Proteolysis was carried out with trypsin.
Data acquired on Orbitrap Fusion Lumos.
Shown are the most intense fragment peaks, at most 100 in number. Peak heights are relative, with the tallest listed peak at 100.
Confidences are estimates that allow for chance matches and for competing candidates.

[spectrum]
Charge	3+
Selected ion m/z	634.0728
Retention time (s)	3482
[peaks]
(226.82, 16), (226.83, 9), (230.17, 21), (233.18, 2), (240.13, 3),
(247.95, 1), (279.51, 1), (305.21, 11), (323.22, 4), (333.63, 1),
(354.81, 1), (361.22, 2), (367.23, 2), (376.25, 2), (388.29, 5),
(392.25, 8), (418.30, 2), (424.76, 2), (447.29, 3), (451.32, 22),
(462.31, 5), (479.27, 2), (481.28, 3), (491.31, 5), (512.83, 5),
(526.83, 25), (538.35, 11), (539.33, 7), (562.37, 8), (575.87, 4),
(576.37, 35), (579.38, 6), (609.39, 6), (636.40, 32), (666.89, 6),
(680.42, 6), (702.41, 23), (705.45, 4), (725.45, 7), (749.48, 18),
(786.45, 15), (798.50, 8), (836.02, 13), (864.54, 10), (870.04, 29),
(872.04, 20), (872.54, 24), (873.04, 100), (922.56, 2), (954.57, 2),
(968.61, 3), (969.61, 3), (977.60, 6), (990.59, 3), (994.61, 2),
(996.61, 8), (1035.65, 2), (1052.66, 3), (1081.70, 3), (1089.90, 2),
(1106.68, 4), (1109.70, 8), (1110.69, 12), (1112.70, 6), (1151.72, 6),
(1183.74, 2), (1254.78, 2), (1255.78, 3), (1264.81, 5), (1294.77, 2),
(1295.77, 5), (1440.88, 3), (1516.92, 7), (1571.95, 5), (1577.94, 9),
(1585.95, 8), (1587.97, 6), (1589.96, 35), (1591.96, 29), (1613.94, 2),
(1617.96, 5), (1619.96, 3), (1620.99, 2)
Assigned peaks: y1 = 451.32, y2 = 579.38, y3 = 636.40, y4 = 749.48, y6 = 977.60, y7(2+) = 705.45, b1 = 392.25, b2 = 491.31, b3(2+) = 462.31, b4 = 1052.66, b4(2+) = 526.83, b5 = 1151.72, b5(2+) = 576.37, b6 = 1264.81, b8(2+) = 725.45, cleaved tag = 305.21
Proposed peptide: [TMTpro]-SVK[TMTpro]EVIGQK[TMTpro], confident, 99%
Modified residues: a TMTpro tag on the N-terminus, a TMTpro tag on K3 and a TMTpro tag on K9
Calculated monoisotopic mass: 1899.1975 Da
Mass error: -0.5 ppm
Intensity explained: 26%
Observed mass: 1899.197 Da
Order not shown by the fragments: none